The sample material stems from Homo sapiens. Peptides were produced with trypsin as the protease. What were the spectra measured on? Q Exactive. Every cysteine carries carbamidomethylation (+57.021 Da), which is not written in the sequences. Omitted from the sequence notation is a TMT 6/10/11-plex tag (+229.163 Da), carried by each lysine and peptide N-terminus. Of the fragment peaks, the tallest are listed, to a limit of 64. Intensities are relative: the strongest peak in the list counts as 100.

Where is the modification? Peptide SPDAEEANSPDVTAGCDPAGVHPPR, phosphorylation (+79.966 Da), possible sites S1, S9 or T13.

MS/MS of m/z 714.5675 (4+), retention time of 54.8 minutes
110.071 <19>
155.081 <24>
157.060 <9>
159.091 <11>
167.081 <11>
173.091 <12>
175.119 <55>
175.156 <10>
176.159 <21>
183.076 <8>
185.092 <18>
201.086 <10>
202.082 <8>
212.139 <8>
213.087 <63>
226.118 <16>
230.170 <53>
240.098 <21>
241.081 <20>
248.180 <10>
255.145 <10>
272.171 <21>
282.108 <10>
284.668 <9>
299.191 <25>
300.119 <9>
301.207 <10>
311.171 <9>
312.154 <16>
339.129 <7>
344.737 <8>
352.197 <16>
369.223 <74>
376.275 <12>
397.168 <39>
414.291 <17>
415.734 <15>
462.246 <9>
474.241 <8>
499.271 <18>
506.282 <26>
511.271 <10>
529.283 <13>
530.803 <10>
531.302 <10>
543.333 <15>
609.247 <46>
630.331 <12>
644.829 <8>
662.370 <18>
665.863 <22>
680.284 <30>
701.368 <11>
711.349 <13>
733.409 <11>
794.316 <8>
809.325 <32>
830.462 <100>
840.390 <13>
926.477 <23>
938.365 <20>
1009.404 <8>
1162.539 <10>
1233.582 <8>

The modification must be on S1, not on S9, to fit b1 at 397.168, b3 at 609.247 and b5 at 809.325. The assignment to S1 agrees with b1 at 397.168, b3 at 609.247 and b5 at 809.325, while the assignment to T13 does not. Localized to S1: S[Phospho]PDAEEANSPDVTAGCDPAGVHPPR.

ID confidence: 99%
Fragment ions:
ion	m/z
imm(H)	110.071
internal TA-H2O	155.081
internal SP-H2O	167.081
internal TA	173.091
y1	175.119
internal AE-H2O	183.076
internal SP	185.092
internal AE	201.086
internal NS	202.082
internal PD	213.087
internal PAG	226.118
tag ion	230.170
y2-NH3	255.145
y2	272.171
internal SPD-H2O	282.108
internal SPD	300.119
internal PDV	312.154
y3-NH3	352.197
y3	369.223
b1	397.168
y8^2	415.734
internal PAGVH	462.246
y4	506.282
b3-H3PO4	511.271
b3	609.247
y6	662.370
b4	680.284
b5-H3PO4	711.349
y7	733.409
b5	809.325
y8	830.462
b6-H3PO4	840.390
b6	938.365
b7	1009.404
y11	1162.539
y12	1233.582